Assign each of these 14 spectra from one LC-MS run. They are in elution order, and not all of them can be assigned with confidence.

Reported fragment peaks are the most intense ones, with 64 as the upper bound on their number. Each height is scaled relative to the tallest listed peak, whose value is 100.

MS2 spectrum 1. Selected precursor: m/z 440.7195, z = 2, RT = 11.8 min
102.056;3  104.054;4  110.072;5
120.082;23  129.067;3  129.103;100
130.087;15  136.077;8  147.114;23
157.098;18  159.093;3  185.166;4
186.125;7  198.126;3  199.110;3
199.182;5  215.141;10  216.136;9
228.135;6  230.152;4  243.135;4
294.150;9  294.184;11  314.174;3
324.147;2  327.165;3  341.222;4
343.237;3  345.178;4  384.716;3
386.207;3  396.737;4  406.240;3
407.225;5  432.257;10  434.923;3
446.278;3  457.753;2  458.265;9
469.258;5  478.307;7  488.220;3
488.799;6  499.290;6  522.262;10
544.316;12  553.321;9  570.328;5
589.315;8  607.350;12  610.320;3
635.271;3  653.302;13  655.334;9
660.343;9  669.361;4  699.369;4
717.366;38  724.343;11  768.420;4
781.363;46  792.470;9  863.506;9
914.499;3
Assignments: y1 +K = 147.11; y2 +M(+15.99) = 294.15; y4 +DL = 522.26; y5 +M = 653.30; y6 +A = 724.34; y7 +G = 781.36; b2 +VG = 157.10; b3 +A = 228.14; y1-NH3 = 130.09; y2-CH4SO = 230.15; y3-CH4SO = 343.24; y6-CH4SO = 660.34; y7-CH4SO = 717.37; a2 = 129.10; int GA = 129.07; immonium M = 104.05
Peptide call: VGAMDLM(+15.99)K (prob. 99%)
Probable second peptide in the scan: SKELAGKEALFK/3 at m/z 440.92, with b2 = 216.14; y2 = 294.18; b3 = 345.18; b4 = 458.27; y4 = 478.31; y5 = 607.35; y7 = 792.47; y8 = 863.51; b9 = 914.50

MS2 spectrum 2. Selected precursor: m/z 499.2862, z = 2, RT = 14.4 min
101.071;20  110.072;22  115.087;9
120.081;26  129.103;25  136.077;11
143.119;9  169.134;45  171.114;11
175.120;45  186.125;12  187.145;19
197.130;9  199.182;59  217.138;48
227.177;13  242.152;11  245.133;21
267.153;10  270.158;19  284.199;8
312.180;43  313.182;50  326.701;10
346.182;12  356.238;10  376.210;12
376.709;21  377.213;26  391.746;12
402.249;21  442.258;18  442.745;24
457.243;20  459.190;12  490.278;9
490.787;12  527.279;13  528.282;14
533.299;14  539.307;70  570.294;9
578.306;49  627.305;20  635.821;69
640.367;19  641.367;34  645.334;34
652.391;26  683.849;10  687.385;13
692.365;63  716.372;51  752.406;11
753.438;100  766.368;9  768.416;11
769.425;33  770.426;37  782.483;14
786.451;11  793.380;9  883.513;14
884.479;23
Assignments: y1 +R = 175.12; y3 +NL = 402.25; y4 +H = 539.31; y4++ = 270.16; y5 +I = 652.39; y5++ = 326.70; y6 +T = 753.44; y7 +M = 884.48; y7++ = 442.75; b2 +LM = 245.13; b3 +T = 346.18; b6-H2O = 692.37; a2 = 217.14; parent-H2O++ = 490.28; immonium H = 110.07
Peptide call: LMTIHNLR (prob. 99%)

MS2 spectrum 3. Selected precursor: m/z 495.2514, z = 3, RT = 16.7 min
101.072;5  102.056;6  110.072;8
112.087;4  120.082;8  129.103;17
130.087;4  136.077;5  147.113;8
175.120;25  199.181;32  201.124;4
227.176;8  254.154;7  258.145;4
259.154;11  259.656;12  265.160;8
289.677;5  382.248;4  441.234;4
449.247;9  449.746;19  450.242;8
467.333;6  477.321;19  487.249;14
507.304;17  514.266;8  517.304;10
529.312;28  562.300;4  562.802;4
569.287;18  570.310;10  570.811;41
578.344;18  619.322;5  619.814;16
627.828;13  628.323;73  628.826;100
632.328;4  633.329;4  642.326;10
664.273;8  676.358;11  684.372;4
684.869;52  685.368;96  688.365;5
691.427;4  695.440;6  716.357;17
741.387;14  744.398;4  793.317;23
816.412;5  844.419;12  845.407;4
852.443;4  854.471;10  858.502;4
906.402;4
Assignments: y1 +R = 175.12; y4 +GFK = 507.30; y4++ = 254.15; y5 +A = 578.34; y5++ = 289.68; y6 +L = 691.43; b6 = 664.27; b7 +E = 793.32; b8 +L = 906.40; y10-H2O++ = 569.29; immonium E = 102.06; immonium R-NH3 = 112.09; immonium F = 120.08; immonium Y = 136.08
Peptide call: GRDDYGELAGFKR (prob. 90%)

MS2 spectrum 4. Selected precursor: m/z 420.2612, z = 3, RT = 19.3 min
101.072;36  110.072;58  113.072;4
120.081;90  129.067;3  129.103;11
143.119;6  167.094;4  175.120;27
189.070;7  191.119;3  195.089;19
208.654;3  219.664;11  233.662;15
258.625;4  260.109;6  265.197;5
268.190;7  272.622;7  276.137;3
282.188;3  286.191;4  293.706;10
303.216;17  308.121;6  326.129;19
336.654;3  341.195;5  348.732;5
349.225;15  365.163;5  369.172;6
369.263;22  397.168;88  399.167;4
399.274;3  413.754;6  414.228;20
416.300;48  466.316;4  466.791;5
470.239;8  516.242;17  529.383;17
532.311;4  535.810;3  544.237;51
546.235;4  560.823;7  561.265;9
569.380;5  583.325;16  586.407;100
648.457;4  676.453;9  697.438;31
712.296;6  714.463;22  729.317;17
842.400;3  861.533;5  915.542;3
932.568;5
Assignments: y3 +GHK = 341.20; y4 +E = 470.24; y5 +L = 583.33; b3 +LRV = 369.26; b4 +P = 466.32; b4++ = 233.66; b5++ +P = 282.19; b6 +I = 676.45; y1-H2O = 129.10; a6 = 648.46; immonium H = 110.07
Peptide call: LRVPPILEGHK (prob. 90%)
Probable second peptide in the scan: HGMAFQGLLKR/3 at m/z 419.90, with y1 = 175.12; b2 = 195.09; y2 = 303.22; b3 = 326.13; b4 = 397.17; y3 = 416.30; y4 = 529.38; b5 = 544.24; y5 = 586.41; y6 = 714.46; b7 = 729.32; b8 = 842.40; y7 = 861.53; y8 = 932.57

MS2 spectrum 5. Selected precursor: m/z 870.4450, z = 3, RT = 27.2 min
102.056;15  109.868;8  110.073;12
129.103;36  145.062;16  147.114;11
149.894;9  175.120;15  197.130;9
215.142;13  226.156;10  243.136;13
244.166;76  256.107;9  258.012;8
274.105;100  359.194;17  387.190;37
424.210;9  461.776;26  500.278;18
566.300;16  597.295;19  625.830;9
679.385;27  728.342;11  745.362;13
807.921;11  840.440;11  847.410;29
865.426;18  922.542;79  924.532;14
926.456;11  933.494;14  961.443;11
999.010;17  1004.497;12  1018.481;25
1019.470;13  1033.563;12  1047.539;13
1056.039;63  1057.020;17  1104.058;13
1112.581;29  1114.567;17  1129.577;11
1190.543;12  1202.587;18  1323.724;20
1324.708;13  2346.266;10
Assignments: y1 +K = 147.11; y2 +P = 244.17; y9 = 922.54; y9++ = 461.78; b2 +SG = 145.06; b3 +E = 274.11; b4 +I = 387.19; b5 +L = 500.28; b7 +NM = 745.36; y1-H2O = 129.10; y2-H2O = 226.16; b6-NH3 = 597.30; a4 = 359.19; int PGPSVQ = 566.30; immonium E = 102.06
Peptide call: SGEILNMNNWKGTNQPGPSVQIPK (prob. 90%)

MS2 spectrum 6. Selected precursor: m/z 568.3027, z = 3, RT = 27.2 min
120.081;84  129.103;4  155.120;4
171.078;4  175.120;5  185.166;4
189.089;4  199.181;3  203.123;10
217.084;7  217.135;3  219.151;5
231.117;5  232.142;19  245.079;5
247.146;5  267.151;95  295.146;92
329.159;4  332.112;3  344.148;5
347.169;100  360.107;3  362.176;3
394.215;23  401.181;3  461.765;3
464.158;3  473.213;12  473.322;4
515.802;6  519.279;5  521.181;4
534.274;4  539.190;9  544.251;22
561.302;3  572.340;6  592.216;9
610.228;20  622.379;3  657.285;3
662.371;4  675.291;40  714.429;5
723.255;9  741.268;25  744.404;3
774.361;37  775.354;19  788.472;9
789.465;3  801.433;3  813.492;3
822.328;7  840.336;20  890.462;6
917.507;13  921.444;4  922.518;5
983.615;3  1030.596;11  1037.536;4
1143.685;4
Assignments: y1 +R = 175.12; y4 +GKI = 473.32; y7 +SEV = 788.47; y8 +E = 917.51; y9 +I = 1030.60; y9++ = 515.80; y10 +I = 1143.69; y10++ = 572.34; y14++ = 801.43; b2 +TD = 217.08; b3 +D = 332.11; a2 = 189.09
Peptide call: TDDEVIIESEVGKIR (prob. 90%)

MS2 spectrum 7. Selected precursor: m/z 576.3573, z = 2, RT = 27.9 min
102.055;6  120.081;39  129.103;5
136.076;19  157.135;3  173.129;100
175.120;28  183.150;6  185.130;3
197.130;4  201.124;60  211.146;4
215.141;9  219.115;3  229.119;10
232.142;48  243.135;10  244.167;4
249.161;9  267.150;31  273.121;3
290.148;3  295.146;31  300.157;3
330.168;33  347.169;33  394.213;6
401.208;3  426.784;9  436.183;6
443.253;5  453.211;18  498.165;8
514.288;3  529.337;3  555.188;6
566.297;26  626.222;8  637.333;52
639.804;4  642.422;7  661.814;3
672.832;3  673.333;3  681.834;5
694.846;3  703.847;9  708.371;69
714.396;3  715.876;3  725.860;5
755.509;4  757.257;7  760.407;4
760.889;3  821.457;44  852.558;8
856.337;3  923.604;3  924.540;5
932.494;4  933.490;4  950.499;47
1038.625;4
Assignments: y2 +PK = 244.17; y5 +LTA = 529.34; y6 +L = 642.42; y7 +I = 755.51; y8 +P = 852.56; y8++ = 426.78; y9 +A = 923.60; y10 +D = 1038.63; b2 +LD = 229.12; b3 +A = 300.16; y1-H2O = 129.10; a2 = 201.12
Peptide call: LDAPILLTAPK (prob. 90%)
Probable second peptide in the scan: SLELAAIYDR/2 at m/z 575.81, with y1 = 175.12; y2 = 290.15; b3 = 330.17; b4 = 443.25; y3 = 453.21; b5 = 514.29; y4 = 566.30; y5 = 637.33; y6 = 708.37; y7 = 821.46; y8 = 950.50

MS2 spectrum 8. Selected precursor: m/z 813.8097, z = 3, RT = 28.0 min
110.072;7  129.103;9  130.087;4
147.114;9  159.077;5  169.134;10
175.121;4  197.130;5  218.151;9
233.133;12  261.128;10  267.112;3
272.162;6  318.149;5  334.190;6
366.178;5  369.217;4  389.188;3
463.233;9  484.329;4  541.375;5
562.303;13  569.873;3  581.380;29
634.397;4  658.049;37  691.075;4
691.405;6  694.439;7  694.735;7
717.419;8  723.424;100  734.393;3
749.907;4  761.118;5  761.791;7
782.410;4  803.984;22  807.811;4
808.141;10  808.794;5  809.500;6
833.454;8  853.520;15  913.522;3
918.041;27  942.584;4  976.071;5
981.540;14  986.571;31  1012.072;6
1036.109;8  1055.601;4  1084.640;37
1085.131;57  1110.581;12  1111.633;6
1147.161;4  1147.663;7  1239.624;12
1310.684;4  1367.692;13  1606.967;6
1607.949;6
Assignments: y1 +K = 147.11; y2 +A = 218.15; y5 +PLL = 541.38; y10++ = 569.87; y11++ +E = 634.40; y14 +PLE = 1606.97; y14++ = 803.98; y15++ +V = 853.52; y16++ +E = 918.04; y17++ +H = 986.57; y18++ +V = 1036.11; y19++ +P = 1084.64; y19+++ = 723.42; y20+++ +I = 761.12; b2 +TG = 159.08; b3 +I = 272.16; b4 +P = 369.22; b7 +VHE = 734.39; b8 +V = 833.45; b20++ = 1111.63; b21++ +A = 1147.16; y1-H2O = 129.10; y1-NH3 = 130.09; y7-NH3 = 809.50; parent-H2O+++ = 807.81; parent-NH3+++ = 808.14; int PVH = 334.19; int VHE = 366.18; int PVHE = 463.23; int PVHEV = 562.30; immonium H = 110.07; b21++ isotope = 1147.66
Peptide call: TGIPVHEVPLEEALKREPLLAK (prob. 99%)
Probable second peptide in the scan: M(+15.99)LGAEEGDDLPPVLR/2 at m/z 814.41, with y1 = 175.12; b2 = 261.13; b3 = 318.15; b4 = 389.19; y4 = 484.33; y5 = 581.38; y9 = 981.54; y10 = 1110.58; y11 = 1239.62; y13 = 1367.69

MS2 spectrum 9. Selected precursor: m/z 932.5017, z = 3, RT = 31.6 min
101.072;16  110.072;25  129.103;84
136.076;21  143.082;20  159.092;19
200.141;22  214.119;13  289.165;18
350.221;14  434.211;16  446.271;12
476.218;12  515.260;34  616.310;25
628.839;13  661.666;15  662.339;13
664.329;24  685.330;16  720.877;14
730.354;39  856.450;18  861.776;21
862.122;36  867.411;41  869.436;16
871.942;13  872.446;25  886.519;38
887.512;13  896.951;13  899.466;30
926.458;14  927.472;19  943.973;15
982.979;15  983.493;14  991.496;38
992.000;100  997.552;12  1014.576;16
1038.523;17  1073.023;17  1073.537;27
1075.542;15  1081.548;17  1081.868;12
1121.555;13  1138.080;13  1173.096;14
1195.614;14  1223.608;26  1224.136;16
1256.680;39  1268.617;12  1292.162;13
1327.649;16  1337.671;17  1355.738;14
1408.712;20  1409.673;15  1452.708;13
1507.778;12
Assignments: y4 = 446.27; y9 = 886.52; y10 +Q = 1014.58; y12 +NQ = 1256.68; y12++ = 628.84; y13 +V = 1355.74; y22++ = 1223.61; y23++ +H = 1292.16; y23+++ = 861.78; b3 +LVH = 350.22; b6 +DGY = 685.33; b8 +TL = 899.47; b11 +WQN = 1327.65; b11++ = 664.33; b12++ +L = 720.88; y1-H2O = 129.10; y10-NH3 = 997.55; immonium Q = 101.07; immonium H = 110.07; immonium Y = 136.08; immonium W = 159.09
Peptide call: LVHDGYTLWQNLVNQQGGLNVNGKK (prob. 90%)
Probable second peptide in the scan: AAVNEQTYKDFLAKYPSYQVALDQLHNTPENR/4 at m/z 931.72, with b2 = 143.08; y2 = 289.17; y4 = 515.26; y5 = 616.31; y6 = 730.35; y7 = 867.41

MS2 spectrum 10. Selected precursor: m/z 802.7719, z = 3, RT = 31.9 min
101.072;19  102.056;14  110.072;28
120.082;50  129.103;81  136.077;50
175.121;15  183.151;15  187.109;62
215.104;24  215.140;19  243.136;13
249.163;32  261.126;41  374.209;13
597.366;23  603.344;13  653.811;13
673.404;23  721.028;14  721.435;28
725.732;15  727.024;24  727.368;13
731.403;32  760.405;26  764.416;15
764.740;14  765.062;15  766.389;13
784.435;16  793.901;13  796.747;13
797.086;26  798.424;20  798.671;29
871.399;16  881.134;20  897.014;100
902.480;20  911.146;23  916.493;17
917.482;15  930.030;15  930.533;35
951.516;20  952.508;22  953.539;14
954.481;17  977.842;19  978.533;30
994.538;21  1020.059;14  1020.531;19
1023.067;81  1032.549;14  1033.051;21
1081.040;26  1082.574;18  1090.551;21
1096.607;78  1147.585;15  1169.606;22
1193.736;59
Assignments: y6 = 721.44; y16++ = 930.03; y17++ +E = 994.54; y18++ +G = 1023.07; y19++ +F = 1096.61; y19+++ = 731.40; b2 +DV = 215.10; y1-H2O = 129.10; a2 = 187.11; parent-H2O+++ = 796.75; parent-NH3+++ = 797.09; immonium Q = 101.07; immonium E = 102.06; immonium F = 120.08
Peptide call: DVFGESGRPQELLEKFGLTRK (prob. 90%)

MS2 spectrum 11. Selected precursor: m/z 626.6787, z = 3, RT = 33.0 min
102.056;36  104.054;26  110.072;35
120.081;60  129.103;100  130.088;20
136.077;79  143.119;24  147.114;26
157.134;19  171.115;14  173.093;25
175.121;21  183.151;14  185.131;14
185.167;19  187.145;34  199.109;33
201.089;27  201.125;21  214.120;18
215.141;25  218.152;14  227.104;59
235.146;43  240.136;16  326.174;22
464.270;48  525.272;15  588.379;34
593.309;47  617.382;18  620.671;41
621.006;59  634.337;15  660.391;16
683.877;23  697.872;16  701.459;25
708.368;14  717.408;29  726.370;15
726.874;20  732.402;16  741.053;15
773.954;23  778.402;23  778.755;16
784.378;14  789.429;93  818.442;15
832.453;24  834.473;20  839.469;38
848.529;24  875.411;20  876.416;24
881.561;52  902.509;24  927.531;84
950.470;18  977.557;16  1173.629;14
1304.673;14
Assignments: y1 +K = 147.11; y2 +A = 218.15; y5 +KEL = 588.38; y6 +I = 701.46; y7 +F = 848.53; y8 +E = 977.56; y11++ +KDV = 660.39; y12++ +N = 717.41; y13++ +L = 773.95; y14++ +M = 839.47; b2 +EA = 201.09; y1-H2O = 129.10; y1-NH3 = 130.09; y2-NH3 = 201.13; b7-H2O = 784.38; a1 = 102.06; a2 = 173.09; parent-H2O+++ = 620.67; parent-NH3+++ = 621.01; immonium M = 104.05; immonium F = 120.08
Peptide call: EAMLNKDVEFIKELAK (prob. 99%)
Probable second peptide in the scan: VPEVFMGDVIGDLNSKR/3 at m/z 626.00, with y1 = 175.12; b3 = 326.17; y5 = 617.38; y6 = 732.40; y7 = 789.43; y8 = 902.51; y11 = 1173.63; y12 = 1304.67

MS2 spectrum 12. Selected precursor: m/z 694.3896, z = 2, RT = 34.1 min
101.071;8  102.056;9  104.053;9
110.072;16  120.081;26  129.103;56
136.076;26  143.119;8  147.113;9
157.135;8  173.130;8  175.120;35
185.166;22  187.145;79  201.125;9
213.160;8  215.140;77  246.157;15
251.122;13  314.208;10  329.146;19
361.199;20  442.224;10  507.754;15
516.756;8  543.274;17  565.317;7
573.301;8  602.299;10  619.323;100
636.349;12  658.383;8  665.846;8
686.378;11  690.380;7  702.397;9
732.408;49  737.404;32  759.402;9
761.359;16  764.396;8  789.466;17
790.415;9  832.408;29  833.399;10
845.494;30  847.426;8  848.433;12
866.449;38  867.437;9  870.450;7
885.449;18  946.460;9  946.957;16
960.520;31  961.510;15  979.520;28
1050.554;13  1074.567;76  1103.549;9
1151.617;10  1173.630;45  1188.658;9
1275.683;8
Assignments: y1 +R = 175.12; y5 = 619.32; y6 +I = 732.41; y7 +I = 845.49; y8 +D = 960.52; y9 +N = 1074.57; y10 +V = 1173.63; b2 +TI = 215.14; b3 +V = 314.21; b5 +ND = 543.27; y5-NH3 = 602.30; a2 = 187.15; int IV-CO = 185.17; int IV = 213.16; int VND = 329.15; immonium E = 102.06; immonium F = 120.08
Peptide call: TIVNDIIPAFER (prob. 99%)
Probable second peptide in the scan: AGNKGFDAAVTAIETANLYR/3 at m/z 694.70, with y4 = 565.32; y5 = 636.35; b8 = 761.36; y8 = 979.52; b12 = 1103.55; y10 = 1151.62

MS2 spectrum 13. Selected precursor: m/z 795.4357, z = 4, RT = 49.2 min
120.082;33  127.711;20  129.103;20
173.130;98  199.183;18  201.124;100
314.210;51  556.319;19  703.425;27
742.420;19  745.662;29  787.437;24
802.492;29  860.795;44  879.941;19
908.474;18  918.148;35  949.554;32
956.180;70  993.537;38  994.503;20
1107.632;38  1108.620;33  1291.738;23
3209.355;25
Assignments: y6 = 703.43; y7 +V = 802.49; y8 +F = 949.55; y10 +GT = 1107.63; y12 +AL = 1291.74; y23+++ = 860.80; y25+++ +GD = 918.15; y27+++ +II = 993.54; b2 +TV = 201.12; b3 +I = 314.21; a2 = 173.13; immonium F = 120.08
Peptide call: TVIIGDPKSEKSDELFQALGTFVETLKGR (prob. 90%)

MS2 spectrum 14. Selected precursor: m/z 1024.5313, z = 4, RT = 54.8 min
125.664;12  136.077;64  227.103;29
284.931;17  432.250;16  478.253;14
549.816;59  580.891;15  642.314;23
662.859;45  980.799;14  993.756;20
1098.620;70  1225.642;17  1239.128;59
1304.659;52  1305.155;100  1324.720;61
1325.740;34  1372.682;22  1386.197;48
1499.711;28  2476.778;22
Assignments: y4 = 432.25; y10 = 1098.62; y10++ = 549.82; y12 +PE = 1324.72; y12++ = 662.86; b9++ = 478.25; b13++ = 642.31; b24++ = 1239.13; b25++ +M = 1304.66; b26++ +Y = 1386.20; int PE = 227.10; immonium Y = 136.08; b25++ isotope = 1305.16
Peptide call: DLERDAALAAEAGVALLFHPSAEEMYPEPNLTQIEVGK (prob. 60%) or other (prob. 40%)

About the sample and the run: The sample analysed here came from Acididesulfobacillus acetoxydans. Recorded for this sample: strain: DSM 29876; material: cells; medium: anoxic basal medium with glycerol and yeast extract; time: mid-exponential phase; treatment: nitrate as electron acceptor (20 mM nitrate). The protein sample was treated with trypsin for digestion. Fragmentation by HCD; spectra measured on Orbitrap Exploris 480.